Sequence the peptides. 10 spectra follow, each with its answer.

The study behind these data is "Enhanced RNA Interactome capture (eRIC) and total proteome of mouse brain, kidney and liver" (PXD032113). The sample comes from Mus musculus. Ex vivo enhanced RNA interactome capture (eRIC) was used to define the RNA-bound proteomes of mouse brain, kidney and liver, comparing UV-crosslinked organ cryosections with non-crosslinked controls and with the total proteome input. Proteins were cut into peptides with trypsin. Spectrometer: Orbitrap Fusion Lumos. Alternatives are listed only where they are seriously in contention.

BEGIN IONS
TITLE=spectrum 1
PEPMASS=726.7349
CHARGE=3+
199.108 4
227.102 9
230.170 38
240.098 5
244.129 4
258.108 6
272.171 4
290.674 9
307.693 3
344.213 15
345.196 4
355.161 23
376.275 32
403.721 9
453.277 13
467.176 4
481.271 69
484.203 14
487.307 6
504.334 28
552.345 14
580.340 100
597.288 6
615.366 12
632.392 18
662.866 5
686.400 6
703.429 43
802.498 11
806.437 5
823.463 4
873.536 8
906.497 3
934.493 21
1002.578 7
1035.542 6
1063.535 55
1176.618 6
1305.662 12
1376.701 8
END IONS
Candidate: [TMT6plex]-NHVPEQELEAVAQQK[TMT6plex] [firm]
Formula: C89[13C]8H158N24[15N]2O30
Explained intensity: 96%
Assigned peaks:
internal-PE-CO 199.108
internal-PE 227.102
whole tag 230.170
internal-EQ-H2O 240.098
internal-EQ 258.108
b3++ 290.674
b1 344.213
internal-PEQ 355.161
y1 376.275
b5++ 403.721
a2 453.277
b2 481.271
internal-PEQE 484.203
y2-NH3 487.307
y2 504.334
a3 552.345
b3 580.340
internal-PEQEL 597.288
y3-NH3 615.366
y3 632.392
y4-NH3 686.400
y4 703.429
y5 802.498
b5 806.437
y6 873.536
a6 906.497
b6 934.493
y7 1002.578
a7 1035.542
b7 1063.535
b8 1176.618
b9 1305.662
b10 1376.701

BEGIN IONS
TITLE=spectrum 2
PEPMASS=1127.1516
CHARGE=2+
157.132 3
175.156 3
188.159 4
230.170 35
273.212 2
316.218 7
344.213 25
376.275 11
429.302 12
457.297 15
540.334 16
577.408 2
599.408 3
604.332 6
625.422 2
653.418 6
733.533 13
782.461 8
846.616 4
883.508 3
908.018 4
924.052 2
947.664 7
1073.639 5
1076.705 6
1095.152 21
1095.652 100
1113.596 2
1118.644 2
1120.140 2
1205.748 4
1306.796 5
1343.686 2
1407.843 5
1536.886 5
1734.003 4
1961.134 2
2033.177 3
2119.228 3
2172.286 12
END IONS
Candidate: [TMT6plex]-NLM[Oxidation]IETTEETIK[TMT6plex]K[TMT6plex] [firm]
Formula: C90[13C]12H176N19[15N]3O31S
Explained intensity: 59%
Assigned peaks:
whole tag 230.170
a1 316.218
b1 344.213
y1 376.275
a2 429.302
b2 457.297
b3-CH4SO 540.334
b3 604.332
b4-CH4SO 653.418
y2 733.533
b5-CH4SO 782.461
y3 846.616
b6-CH4SO 883.508
y4 947.664
y5 1076.705
p-CH4SO++ 1095.152
b8-CH4SO 1113.596
p-NH3++ 1118.644
y6 1205.748
y7 1306.796
b10-CH4SO 1343.686
y8 1407.843
y9 1536.886

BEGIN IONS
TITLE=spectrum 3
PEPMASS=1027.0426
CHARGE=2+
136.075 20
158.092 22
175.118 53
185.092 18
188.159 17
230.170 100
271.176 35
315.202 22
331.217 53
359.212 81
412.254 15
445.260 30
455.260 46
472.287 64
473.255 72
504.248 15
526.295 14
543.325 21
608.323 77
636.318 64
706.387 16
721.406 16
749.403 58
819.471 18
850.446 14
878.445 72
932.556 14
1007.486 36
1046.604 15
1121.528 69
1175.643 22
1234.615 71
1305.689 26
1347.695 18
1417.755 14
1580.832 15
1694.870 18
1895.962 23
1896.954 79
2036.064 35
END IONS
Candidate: [TMT6plex]-ENYLEENLLYAPSLR [firm]
Formula: C90[13C]4H146N21[15N]O29
Explained intensity: 84%
Assigned peaks:
imm(Y) 136.075
y1-NH3 158.092
y1 175.118
internal-PS 185.092
whole tag 230.170
y2-NH3 271.176
a1 331.217
b1 359.212
a2 445.260
y4-NH3 455.260
y4 472.287
b2 473.255
y5-NH3 526.295
y5 543.325
a3 608.323
b3 636.318
y6 706.387
a4 721.406
b4 749.403
y7 819.471
a5 850.446
b5 878.445
y8 932.556
b6 1007.486
y9 1046.604
b7 1121.528
y10 1175.643
b8 1234.615
b9 1347.695
y12 1417.755
y13 1580.832
y14 1694.870

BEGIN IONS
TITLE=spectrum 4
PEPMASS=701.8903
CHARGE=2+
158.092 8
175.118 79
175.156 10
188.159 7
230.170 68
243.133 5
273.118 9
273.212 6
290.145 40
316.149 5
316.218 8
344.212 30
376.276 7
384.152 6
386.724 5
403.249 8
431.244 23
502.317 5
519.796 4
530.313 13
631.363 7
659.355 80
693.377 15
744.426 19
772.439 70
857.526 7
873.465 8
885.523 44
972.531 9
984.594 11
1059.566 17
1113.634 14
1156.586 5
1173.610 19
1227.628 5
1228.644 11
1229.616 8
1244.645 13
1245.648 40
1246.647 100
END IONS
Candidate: [TMT6plex]-NSVELLVEDR [firm]
Formula: C57[13C]4H104N15[15N]O21
Explained intensity: 71%
Assigned peaks:
y1-NH3 158.092
y1 175.118
whole tag 230.170
internal-EL 243.133
y2-NH3 273.118
y2 290.145
internal-SVE 316.149
a1 316.218
b1 344.212
a2 403.249
b2 431.244
a3 502.317
b3 530.313
a4 631.363
b4 659.355
p-NH3++ 693.377
y6 744.426
b5 772.439
a6 857.526
y7 873.465
b6 885.523
y8 972.531
b7 984.594
y9 1059.566
b8 1113.634

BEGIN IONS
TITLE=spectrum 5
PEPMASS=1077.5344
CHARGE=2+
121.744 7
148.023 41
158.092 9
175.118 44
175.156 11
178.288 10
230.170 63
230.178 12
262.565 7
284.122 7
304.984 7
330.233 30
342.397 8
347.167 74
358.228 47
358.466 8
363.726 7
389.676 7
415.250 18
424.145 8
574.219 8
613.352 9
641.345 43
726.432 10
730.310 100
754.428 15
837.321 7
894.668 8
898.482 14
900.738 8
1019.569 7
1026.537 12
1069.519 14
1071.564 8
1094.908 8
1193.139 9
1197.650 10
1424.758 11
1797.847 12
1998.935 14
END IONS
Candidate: [TMT6plex]-QGPELGSQLGLDGGPGDGDR [good]
Formula: C86[13C]4H145N26[15N]O34
Explained intensity: 67%
Assigned peaks:
y1-NH3 158.092
y1 175.118
whole tag 230.170
internal-GPE 284.122
a1 330.233
y3 347.167
b1 358.228
b2 415.250
a4 613.352
b4 641.345
a5 726.432
y8 730.310
b5 754.428
b7 898.482
b8 1026.537
b12 1424.758

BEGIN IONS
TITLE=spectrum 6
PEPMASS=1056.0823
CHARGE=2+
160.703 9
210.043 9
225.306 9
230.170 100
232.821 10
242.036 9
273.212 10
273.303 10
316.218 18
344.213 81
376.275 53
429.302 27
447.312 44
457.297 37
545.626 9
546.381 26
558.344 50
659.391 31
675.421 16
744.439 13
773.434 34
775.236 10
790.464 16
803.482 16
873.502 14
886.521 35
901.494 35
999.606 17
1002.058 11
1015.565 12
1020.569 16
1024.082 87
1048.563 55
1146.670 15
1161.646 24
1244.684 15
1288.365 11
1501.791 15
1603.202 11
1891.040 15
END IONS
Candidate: [TMT6plex]-NLTTNQFLM[Oxidation]QEVAK[TMT6plex] [firm]
Formula: C87[13C]8H157N21[15N]2O28S
Explained intensity: 83%
Assigned peaks:
whole tag 230.170
a1 316.218
b1 344.213
y1 376.275
a2 429.302
y2 447.312
b2 457.297
y3 546.381
b3 558.344
b4 659.391
y4 675.421
b5 773.434
y5 803.482
a6 873.502
y6-CH4SO 886.521
b6 901.494
y7-CH4SO 999.606
a7 1020.569
p-CH4SO++ 1024.082
b7 1048.563
y8-CH4SO 1146.670
b8 1161.646
b9-CH4SO 1244.684
b11-CH4SO 1501.791

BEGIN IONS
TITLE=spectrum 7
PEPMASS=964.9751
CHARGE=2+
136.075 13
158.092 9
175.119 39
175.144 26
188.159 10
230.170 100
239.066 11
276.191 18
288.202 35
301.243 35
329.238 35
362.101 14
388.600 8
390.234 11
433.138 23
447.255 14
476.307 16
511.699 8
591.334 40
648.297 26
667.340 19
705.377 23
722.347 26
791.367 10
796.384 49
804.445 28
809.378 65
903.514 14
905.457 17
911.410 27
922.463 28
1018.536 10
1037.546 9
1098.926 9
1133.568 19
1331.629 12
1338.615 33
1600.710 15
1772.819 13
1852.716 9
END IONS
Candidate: [TMT6plex]-VFDGGVVDDESYEIR [firm]
Formula: C82[13C]4H130N19[15N]O30
Explained intensity: 62%
Assigned peaks:
imm(Y) 136.075
y1-NH3 158.092
y1 175.119
whole tag 230.170
y2 288.202
a1 301.243
b1 329.238
b2 476.307
b3 591.334
y5 667.340
b5 705.377
y6 796.384
b6 804.445
b7 903.514
y7 911.410
b8 1018.536
b9 1133.568
b11-H2O 1331.629
y12 1338.615
y14 1600.710

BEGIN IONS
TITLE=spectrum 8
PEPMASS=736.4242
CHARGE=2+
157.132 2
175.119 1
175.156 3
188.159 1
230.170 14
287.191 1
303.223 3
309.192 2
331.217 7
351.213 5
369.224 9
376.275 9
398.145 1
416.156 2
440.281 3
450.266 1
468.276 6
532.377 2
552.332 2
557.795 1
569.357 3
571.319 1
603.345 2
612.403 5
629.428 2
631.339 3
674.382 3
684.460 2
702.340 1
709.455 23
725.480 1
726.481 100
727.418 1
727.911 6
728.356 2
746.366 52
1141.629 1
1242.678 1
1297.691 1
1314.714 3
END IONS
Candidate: [TMT6plex]-THYDPPRK[TMT6plex] [firm]
Formula: C61[13C]8H108N16[15N]2O17
Explained intensity: 86%
Assigned peaks:
whole tag 230.170
a1 303.223
b1 331.217
internal-PPR 351.213
y1 376.275
internal-HYD 416.156
a2 440.281
b2-H2O 450.266
b2 468.276
y2 532.377
y7++ 571.319
a3 603.345
y3-NH3 612.403
y3 629.428
b3 631.339
y4-NH3 709.455
y4 726.481
p-H2O++ 727.418
p-NH3++ 727.911
b4-H2O 728.356
b4 746.366
y7 1141.629

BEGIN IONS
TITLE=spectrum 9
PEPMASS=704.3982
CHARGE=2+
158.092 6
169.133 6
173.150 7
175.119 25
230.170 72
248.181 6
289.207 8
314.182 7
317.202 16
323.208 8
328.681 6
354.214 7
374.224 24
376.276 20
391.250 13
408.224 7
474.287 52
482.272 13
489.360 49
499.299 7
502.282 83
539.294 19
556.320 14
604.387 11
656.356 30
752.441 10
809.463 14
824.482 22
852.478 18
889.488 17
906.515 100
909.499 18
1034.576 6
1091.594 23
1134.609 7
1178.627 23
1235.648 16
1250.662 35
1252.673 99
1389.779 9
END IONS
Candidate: [TMT6plex]-SGQPGPVGPAGVR [firm]
Formula: C58[13C]4H103N18[15N]O18
Explained intensity: 66%
Assigned peaks:
y1-NH3 158.092
y1 175.119
whole tag 230.170
a1 289.207
y3-NH3 314.182
b1 317.202
b2 374.224
internal-PGPVG 408.224
a3 474.287
y5-NH3 482.272
y5 499.299
b3 502.282
y6-NH3 539.294
y6 556.320
b5 656.356
y8 752.441
y9 809.463
a7 824.482
b7 852.478
y10-NH3 889.488
y10 906.515
b8 909.499
y11 1034.576
y12 1091.594
b11 1134.609

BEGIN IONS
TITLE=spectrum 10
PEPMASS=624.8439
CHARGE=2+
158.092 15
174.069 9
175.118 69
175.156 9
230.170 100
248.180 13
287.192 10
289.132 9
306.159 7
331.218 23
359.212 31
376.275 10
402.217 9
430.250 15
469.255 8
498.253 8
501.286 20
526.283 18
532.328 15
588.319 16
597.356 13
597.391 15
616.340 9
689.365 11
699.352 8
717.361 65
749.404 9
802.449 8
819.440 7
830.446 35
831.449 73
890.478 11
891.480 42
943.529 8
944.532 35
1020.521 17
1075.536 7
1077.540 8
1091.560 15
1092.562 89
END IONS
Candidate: [TMT6plex]-EAASELLMR [firm]
Formula: C50[13C]4H94N13[15N]O17S
Explained intensity: 54%
Assigned peaks:
y1-NH3 158.092
y1 175.118
whole tag 230.170
y2-NH3 289.132
y2 306.159
a1 331.218
b1 359.212
y3-NH3 402.217
b2 430.250
b3 501.286
y4 532.328
b4 588.319
a5 689.365
b5-H2O 699.352
b5 717.361
a6 802.449
y7 819.440
b6 830.446
y8 890.478
b7 943.529